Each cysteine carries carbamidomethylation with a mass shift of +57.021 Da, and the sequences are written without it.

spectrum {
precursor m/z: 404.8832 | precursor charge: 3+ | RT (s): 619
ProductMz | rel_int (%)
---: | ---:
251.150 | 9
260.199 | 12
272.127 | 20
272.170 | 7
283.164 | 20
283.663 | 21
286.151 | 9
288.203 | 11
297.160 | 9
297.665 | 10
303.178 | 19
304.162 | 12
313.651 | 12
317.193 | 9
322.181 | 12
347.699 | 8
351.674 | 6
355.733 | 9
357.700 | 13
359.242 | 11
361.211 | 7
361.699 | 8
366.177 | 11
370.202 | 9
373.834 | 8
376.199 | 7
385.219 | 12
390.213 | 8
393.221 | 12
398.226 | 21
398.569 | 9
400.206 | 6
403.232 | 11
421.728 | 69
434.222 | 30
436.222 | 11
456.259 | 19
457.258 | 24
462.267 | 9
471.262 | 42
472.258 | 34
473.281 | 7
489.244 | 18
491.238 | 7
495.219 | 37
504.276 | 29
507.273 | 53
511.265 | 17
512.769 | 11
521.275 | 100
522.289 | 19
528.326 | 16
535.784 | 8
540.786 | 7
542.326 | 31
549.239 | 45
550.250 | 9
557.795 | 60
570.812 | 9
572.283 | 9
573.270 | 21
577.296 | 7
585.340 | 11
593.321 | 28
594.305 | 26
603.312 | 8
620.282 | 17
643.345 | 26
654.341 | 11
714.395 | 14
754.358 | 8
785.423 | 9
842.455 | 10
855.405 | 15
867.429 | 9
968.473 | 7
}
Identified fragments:
y2 +PR 272.170
y5 +GAK 528.326
y6 +D 643.345
y6^2+ 322.181
y7 +A 714.395
y7^2+ 357.700
y8 +A 785.423
y8^2+ 393.221
y9 +G 842.455
y9^2+ 421.728
y10^2+ +V 471.262
b3 +DGV 272.127
y12-17^2+ 540.786
Proposed peptide: DGVVGAADGAKPR
How sure: confident
PTMs: none
Monoisotopic mass: 1211.6258 Da
Precursor error: +1.6 ppm
Explained intensity: 19%
Bonds covered: 7 of 12
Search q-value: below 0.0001
Protein: FtsK/SpoIIIE family protein (MXAN_1460, Q1DCA6)
Position in protein: 1035-1047
Protein's organism: Myxococcus xanthus
Residues whose order the peaks leave open: D1-V3, G9-K11, P12-R13
Likely interfering peptide: LRGEHLTVER, 3+, precursor 403.89. Ions: y2 304.162, y3 403.232, b4 456.259, y4 504.276, b5 593.321

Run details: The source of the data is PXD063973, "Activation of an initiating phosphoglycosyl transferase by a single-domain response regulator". Sample species: Myxococcus xanthus DK 1622. Sample conditions: strain: DK1622 background; material: cells. Cleaved with trypsin. Instrument and fragmentation method: Orbitrap Exploris 480, HCD.